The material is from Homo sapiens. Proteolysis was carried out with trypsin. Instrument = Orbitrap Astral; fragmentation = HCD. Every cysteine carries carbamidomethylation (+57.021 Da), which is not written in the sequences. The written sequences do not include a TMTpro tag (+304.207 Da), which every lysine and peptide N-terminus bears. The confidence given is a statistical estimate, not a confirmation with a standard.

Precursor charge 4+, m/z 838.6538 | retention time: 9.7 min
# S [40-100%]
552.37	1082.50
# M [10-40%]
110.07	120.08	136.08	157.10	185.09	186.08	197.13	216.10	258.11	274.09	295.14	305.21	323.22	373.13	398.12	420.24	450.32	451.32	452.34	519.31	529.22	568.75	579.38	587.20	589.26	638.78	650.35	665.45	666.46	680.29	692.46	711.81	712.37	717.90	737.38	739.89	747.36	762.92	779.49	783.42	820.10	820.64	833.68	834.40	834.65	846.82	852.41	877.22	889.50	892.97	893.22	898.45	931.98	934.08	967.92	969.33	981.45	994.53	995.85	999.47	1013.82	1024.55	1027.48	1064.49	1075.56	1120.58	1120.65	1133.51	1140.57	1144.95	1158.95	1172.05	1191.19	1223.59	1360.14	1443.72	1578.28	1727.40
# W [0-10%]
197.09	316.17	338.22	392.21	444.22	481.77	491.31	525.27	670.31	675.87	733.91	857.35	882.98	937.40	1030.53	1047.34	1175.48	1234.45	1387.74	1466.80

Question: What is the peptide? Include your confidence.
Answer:
#1 DVMSDETNNEETESPSQEFVNITK	firm, 99%

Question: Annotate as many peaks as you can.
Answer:
451.32	y1
552.37	y2
665.45	y3
779.49	y4
1466.80	y10
733.91	y10 2+
420.24	b1
519.31	b2
650.35	b3
737.38	b4
852.41	b5
981.45	b6
1082.50	b7
1064.49	b7-H2O
491.31	a2
834.40	p-NH3 4+
373.13	internal NEE
589.26	internal PSQEF
120.08	Imm-F
305.21	tag ion
834.65	p-NH3 4+ M+1

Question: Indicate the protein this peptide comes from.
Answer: Microtubule-associated protein 1B (MAP1B, P46821), residues 1141 to 1164.

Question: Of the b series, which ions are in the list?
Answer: b1, b2, b3, b4, b5, b6 and b7.

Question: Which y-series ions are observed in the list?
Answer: y1, y2, y3, y4 and y10.